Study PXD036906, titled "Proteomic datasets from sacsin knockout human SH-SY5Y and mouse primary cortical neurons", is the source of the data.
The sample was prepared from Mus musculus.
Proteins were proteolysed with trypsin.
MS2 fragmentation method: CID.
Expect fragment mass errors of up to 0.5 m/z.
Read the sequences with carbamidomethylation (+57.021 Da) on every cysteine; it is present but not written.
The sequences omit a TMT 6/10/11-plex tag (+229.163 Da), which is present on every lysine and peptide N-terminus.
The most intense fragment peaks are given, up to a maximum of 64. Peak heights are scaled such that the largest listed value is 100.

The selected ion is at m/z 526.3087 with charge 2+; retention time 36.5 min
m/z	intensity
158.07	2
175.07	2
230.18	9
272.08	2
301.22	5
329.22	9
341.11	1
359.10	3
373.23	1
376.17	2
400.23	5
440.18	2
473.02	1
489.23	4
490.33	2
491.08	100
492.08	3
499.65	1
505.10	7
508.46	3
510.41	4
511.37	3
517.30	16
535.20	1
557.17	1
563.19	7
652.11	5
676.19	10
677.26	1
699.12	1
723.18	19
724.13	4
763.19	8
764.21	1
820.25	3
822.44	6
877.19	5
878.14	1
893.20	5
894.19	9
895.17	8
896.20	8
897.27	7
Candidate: VAYLSGGR - 99%
Modifications: only the fixed ones
Formula: C44[13C]4H79N12[15N]O13
Calculated mass: 1050.6025 Da
Mass error: +0.3 ppm
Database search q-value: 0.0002
Protein: Triple functional domain protein (Trio, Q0KL02)
Precursor neutral mass: 1050.603 Da
Order not fixed by the main ion series: none
Marked peaks: 272.08 = y3-NH3; 301.22 = a1; 329.22 = b1; 359.10 = y4-NH3; 376.17 = y4; 400.23 = b2; 489.23 = y5; 490.33 = y5 isotope; 517.30 = prec-H2O²⁺; 563.19 = b3; 652.11 = y6; 676.19 = b4; 677.26 = b4 isotope; 723.18 = y7; 724.13 = y7 isotope; 763.19 = b5; 764.21 = b5 isotope; 820.25 = b6; 877.19 = b7; 878.14 = b7 isotope